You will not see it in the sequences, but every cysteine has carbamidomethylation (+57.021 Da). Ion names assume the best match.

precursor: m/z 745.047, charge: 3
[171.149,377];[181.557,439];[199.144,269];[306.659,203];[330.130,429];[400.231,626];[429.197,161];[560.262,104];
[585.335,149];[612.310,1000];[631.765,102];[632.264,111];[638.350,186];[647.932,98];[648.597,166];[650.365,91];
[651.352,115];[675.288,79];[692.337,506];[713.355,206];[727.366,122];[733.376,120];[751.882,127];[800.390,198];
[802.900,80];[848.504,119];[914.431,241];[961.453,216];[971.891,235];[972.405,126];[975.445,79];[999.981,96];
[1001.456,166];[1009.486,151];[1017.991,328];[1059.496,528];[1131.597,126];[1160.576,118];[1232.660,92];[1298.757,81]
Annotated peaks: [(400.231, "y3 +PQR"), (612.310, "y5 +PD"), (306.659, "y5^2"), (713.355, "y6 +T"), (800.390, "y7 +S"), (914.431, "y8 +N"), (1001.456, "y9 +S"), (961.453, "y18^2"), (1017.991, "y19^2 +L"), (199.144, "b2 +VV"), (848.504, "b8"), (1232.660, "b12"), (1009.486, "y19-NH3^2"), (651.352, "b13-H2O^2"), (751.882, "b15-H2O^2"), (802.900, "b16-NH3^2"), (171.149, "a2")]
Best candidate: VVLSLQHAPDATSNSTPDPQR (0.99)
Modified residues: none
Molecular formula: C94H153N29O34
Share of listed intensity explained: 51%
Bonds covered: 9 of 20
Source protein: Nuclear pore complex protein Nup98-Nup96 (Nup98, Q6PFD9)
Residues: 1756-1776
Protein's organism: Mus musculus

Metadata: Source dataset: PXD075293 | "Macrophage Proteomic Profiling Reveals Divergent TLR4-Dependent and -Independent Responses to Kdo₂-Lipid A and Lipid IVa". The sample analysed here came from Mus musculus. The sample: strain: immortalized bone-marrow-derived macrophages (iBMDM); material: cells; genotype: wild type; treatment: Pam3CSK4 priming then transfected Kdo2-lipid A (double stimulation); time: 6 h priming then 24 h transfection. The enzyme used for digestion was trypsin. Acquisition: HCD on LTQ Orbitrap Elite.